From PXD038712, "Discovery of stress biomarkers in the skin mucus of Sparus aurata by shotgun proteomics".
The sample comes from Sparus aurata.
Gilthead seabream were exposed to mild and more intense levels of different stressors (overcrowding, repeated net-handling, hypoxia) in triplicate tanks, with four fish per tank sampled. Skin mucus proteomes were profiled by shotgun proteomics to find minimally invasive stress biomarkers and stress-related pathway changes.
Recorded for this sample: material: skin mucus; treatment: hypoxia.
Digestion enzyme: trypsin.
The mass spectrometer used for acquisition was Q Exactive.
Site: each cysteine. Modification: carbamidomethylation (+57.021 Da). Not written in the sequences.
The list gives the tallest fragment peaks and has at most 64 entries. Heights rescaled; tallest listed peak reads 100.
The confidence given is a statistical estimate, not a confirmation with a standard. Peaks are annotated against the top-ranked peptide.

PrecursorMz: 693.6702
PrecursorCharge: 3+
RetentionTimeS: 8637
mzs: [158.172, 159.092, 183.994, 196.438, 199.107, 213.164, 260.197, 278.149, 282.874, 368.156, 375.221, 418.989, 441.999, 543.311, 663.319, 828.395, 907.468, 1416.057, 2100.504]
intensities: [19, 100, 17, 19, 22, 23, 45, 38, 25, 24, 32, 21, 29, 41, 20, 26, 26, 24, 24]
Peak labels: Imm-W = 159.092 | y2 = 260.197 | y3 = 375.221 | y7 = 907.468 | b8 = 828.395 | b4-H2O = 368.156 | internal-PT = 199.107 | b7-H2O = 663.319
Proposed peptides:
  QGAEPPTFTGWFQAWDLK: 0.60
Observed mass: 2077.989 Da